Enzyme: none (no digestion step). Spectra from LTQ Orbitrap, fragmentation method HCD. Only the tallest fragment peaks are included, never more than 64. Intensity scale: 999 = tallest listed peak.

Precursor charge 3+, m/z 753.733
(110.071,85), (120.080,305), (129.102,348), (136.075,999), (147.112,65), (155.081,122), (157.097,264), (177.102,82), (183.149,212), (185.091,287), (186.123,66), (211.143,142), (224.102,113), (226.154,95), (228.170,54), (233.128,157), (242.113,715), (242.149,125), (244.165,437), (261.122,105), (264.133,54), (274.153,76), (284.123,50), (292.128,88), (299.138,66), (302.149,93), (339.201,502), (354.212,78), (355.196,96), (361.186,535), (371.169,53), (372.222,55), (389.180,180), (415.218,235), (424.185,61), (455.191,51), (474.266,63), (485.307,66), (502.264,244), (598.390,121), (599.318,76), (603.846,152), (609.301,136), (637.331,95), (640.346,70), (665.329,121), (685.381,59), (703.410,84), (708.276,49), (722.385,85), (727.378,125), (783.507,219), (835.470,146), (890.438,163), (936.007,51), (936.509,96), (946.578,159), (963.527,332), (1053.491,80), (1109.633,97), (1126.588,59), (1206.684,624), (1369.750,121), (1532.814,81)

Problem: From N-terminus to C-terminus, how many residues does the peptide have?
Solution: It has 19 residues.

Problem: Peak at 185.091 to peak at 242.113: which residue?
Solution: The spacing of 57.022 matches glycine (G), whose residue mass is 57.021.

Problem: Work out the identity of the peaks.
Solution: 120.080 immonium F; 129.102 y1-H2O; 136.075 immonium Y; 147.112 y1; 155.081 internal PG; 157.097 a2; 183.149 internal PL-CO; 185.091 b2; 186.123 internal GK; 211.143 internal PL; 224.102 b3-H2O; 226.154 y2-H2O; 233.128 internal YP-CO; 242.113 b3; 242.149 internal LQ; 244.165 y2; 261.122 internal YP; 264.133 internal QY-CO; 292.128 internal QY; 302.149 internal PGF; 339.201 internal PLQ; 354.212 y3-H2O; 355.196 y3-NH3; 361.186 a4; 371.169 b4-H2O; 372.222 y3; 389.180 b4; 424.185 internal YYP; 455.191 internal QYY; 485.307 y4; 502.264 internal PLQY; 598.390 y5; 599.318 b6; 603.846 y10(2+); 609.301 internal PYYGK; 640.346 internal PGFPLQ; 665.329 internal PLQYY; 685.381 y11(2+); 722.385 internal PYYGKL; 727.378 b7; 783.507 y7; 890.438 b8; 936.007 y15(2+); 936.509 y15(2+) iso1; 946.578 y8; 1053.491 b9; 1109.633 y9; 1206.684 y10; 1369.750 y11; 1532.814 y12

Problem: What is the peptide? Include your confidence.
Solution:
1) SPGFPLQYYPYYGKLLQPK, high, 99%